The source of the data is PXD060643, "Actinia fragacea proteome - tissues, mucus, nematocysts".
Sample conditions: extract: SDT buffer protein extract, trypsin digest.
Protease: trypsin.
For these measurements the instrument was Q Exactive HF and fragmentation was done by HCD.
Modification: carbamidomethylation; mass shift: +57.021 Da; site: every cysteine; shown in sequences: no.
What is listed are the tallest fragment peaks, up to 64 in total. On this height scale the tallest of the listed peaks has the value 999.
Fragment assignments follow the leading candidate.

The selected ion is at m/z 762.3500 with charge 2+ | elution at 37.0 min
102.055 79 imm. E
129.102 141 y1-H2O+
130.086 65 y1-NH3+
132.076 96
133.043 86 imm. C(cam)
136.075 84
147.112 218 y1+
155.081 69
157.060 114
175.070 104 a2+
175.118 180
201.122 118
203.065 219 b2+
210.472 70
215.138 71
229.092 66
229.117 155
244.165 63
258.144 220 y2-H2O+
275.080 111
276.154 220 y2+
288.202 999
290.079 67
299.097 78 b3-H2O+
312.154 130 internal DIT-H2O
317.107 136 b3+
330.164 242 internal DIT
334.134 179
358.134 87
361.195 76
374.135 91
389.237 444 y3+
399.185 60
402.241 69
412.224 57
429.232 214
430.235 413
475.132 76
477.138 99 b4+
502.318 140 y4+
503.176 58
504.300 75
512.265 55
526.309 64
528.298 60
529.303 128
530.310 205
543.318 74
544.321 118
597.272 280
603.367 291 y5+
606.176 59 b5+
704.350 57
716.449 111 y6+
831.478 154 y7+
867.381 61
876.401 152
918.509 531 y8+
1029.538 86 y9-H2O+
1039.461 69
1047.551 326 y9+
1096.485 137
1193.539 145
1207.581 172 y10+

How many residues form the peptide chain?
13 residues.

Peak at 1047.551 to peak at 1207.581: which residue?
The gap comes to 160.030. The residue that fits is cysteine (C) with carbamidomethylation, residue mass 160.031.

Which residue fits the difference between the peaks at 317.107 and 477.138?
Measured gap 160.031 versus residue mass 160.031: a match to cysteine (C) with carbamidomethylation.

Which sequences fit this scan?
SDNCESDITIIEK
Match probability: 99%

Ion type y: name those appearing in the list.
y1, y2, y3, y4, y5, y6, y7, y8, y9 and y10.

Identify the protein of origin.
Myosin-3-like (LOC116298278, A0A6P8I4X8, Actinia tenebrosa), residues 252 to 264.